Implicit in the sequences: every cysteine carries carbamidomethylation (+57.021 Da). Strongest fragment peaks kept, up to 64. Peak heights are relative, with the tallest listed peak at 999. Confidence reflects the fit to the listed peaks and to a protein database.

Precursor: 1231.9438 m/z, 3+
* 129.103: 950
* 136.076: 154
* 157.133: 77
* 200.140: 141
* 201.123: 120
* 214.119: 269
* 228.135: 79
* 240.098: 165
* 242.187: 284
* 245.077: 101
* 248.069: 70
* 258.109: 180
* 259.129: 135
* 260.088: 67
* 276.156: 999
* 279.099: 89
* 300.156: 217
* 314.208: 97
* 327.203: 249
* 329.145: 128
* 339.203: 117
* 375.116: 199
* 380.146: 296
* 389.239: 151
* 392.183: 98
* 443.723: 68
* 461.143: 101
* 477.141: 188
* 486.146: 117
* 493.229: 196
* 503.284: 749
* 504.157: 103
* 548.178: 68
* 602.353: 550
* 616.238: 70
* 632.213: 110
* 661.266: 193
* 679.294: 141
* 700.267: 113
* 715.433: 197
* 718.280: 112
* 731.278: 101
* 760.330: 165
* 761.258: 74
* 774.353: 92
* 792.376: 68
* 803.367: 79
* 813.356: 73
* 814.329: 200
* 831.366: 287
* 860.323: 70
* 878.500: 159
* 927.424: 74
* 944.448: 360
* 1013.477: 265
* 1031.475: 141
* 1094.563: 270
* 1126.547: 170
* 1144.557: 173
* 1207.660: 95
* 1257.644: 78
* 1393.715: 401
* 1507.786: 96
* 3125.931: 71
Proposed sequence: IGISCNDAISLIVSGDDEQEAIDALTDYIVNLKE
Chance of being right: 90%
Modifications: only the fixed ones
Monoisotopic mass: 3692.7979 Da
Error: +3.2 ppm
Explained intensity: 77%
From protein: Phosphocarrier protein HPr (ptsH, A0A0B7GVE2)
Protein positions: 53-86
Peak labels: 276.156 is y2; 503.284 is y4; 602.353 is y5; 1393.715 is y12; 944.448 is b9; 380.146 is internal-TDY; 831.366 is b8; 242.187 is internal-LK; 1094.563 is y9; 214.119 is internal-VN; 1013.477 is b10-H2O; 327.203 is internal-IVN; 300.156 is internal-DAI; 814.329 is b8-NH3; 375.116 is internal-SGDD; 715.433 is y6; 493.229 is internal-LTDY; 477.141 is internal-SCND; 258.109 is internal-EQ; 1144.557 is b11; 1126.547 is b11-H2O; 240.098 is internal-EQ-H2O; 760.330 is b7; 878.500 is y7; 136.076 is immonium Y; 389.239 is y3; 1031.475 is b10; 200.140 is internal-NL-CO; 259.129 is y2-NH3; 329.145 is internal-QEA; 201.123 is internal-IS; 245.077 is internal-DE; 461.143 is internal-CNDA; 392.183 is internal-DYI; 314.208 is internal-ISL; 1207.660 is y10; 279.099 is internal-DY; 803.367 is a8; 228.135 is internal-NL; 1257.644 is b12; 927.424 is b9-NH3; 813.356 is b8-H2O; 248.069 is internal-SC; 260.088 is internal-SGD

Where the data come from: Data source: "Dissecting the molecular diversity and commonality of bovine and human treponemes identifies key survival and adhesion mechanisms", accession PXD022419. Experimental condition: material: cell pellet. The protease used was trypsin. The instrument used was Q Exactive.